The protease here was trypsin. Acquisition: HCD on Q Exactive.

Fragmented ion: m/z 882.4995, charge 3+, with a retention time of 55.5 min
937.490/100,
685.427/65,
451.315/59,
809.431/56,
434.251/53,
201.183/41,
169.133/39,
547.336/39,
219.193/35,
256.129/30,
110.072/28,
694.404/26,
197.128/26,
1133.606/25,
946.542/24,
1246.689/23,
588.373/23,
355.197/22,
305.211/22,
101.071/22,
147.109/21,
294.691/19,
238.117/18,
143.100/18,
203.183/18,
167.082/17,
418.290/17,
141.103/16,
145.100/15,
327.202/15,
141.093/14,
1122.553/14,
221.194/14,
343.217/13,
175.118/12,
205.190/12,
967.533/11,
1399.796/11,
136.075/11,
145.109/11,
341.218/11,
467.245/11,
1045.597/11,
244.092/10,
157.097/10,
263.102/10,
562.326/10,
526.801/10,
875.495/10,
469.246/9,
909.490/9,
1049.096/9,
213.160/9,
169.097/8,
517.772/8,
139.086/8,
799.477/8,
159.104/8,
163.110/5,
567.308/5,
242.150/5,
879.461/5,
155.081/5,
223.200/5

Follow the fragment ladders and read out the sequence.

The precursor is at m/z 882.4995, its charge is 3+, and its neutral mass is 2644.477 Da.

y ladder from the C-terminus, baseline water + proton = 19.018:
y1 451.315: +432.297 = K(+304.21)
y2 588.373: +137.058 = H
y3 685.427: +97.054 = P
y4 799.477: +114.050 = N
y5 946.542: +147.065 = F
y6 1045.597: +99.055 = V
y 1399.796: +354.199 = an open gap
What remains between the final y ion and the whole peptide (MH+)? 1245.69 = an open gap

b series, N-terminal end first, starting from the mass of a proton (1.007):
b1 434.251: +433.244 = E with the terminal +304.21
b2 547.336: +113.085 = L/I
b3 694.404: +147.068 = F
b4 809.431: +115.027 = D
b5 937.490: +128.059 = Q
b7 1133.606: +196.116 = a gap that may be P + V (this step gives no order)
b8 1246.689: +113.083 = L/I

Together the steps give (itraq8)-ELFDQ<196.116>L<354.199>VFNPHK(itraq8), with each open stretch written as its mass. Any L could be I.

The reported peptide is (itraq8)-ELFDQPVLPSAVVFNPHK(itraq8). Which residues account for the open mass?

Gap 196.116 -> PV (196.121)
Gap 354.199 -> PSAV (354.190)
Total: 2644.484 Da calculated, 2644.477 Da from the precursor.

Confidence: almost certain
Matched peaks: 451.315 -> y1, 588.373 -> y2, 294.691 -> y2^2+, 685.427 -> y3, 343.217 -> y3^2+, 799.477 -> y4, 946.542 -> y5, 1045.597 -> y6, 1399.796 -> y10, 434.251 -> b1, 547.336 -> b2, 694.404 -> b3, 809.431 -> b4, 937.490 -> b5, 1133.606 -> b7, 1246.689 -> b8, 967.533 -> y15-H2O^2+, 909.490 -> a5, 169.133 -> PV-CO internal, 197.128 -> PV internal, 213.160 -> VL internal, 238.117 -> PSA-H2O internal, 244.092 -> DQ internal, 256.129 -> PSA internal, 263.102 -> FD internal, 355.197 -> PSAV internal, 101.071 -> immonium Q, 110.072 -> immonium H, 305.211 -> whole tag